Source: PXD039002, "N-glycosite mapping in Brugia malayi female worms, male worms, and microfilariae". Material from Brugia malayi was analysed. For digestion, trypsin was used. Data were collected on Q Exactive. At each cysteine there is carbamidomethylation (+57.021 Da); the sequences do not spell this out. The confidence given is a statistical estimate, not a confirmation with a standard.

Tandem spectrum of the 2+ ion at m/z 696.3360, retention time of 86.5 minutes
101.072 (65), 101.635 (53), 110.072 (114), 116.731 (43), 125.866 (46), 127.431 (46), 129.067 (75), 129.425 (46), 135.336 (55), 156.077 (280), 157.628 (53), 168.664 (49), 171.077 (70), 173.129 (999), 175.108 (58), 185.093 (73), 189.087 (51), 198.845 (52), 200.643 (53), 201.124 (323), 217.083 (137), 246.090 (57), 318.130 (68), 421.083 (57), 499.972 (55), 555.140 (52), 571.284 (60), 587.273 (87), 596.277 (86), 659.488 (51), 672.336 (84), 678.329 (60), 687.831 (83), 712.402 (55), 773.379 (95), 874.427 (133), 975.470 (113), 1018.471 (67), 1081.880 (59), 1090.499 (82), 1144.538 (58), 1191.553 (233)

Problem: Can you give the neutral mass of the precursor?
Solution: 1390.657 Da, which is the difference m/z − 1.00728 multiplied by 2.

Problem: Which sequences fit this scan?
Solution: TVTDTTTTNTTVH (confident)

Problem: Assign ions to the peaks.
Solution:
m/z 110.072: immonium H
m/z 156.077: y1
m/z 173.129: a2
m/z 189.087: internal TD-CO
m/z 201.124: b2
m/z 217.083: internal TD
m/z 318.130: internal TDT
m/z 571.284: y5
m/z 587.273: y11-H2O 2+
m/z 596.277: y11 2+
m/z 672.336: y6
m/z 687.831: prec-NH3 2+
m/z 773.379: y7
m/z 874.427: y8
m/z 975.470: y9
m/z 1018.471: b10-H2O
m/z 1090.499: y10
m/z 1191.553: y11

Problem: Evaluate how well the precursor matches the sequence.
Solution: Error -0.1 ppm vs. calculated m/z 696.3361.

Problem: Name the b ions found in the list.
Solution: b2.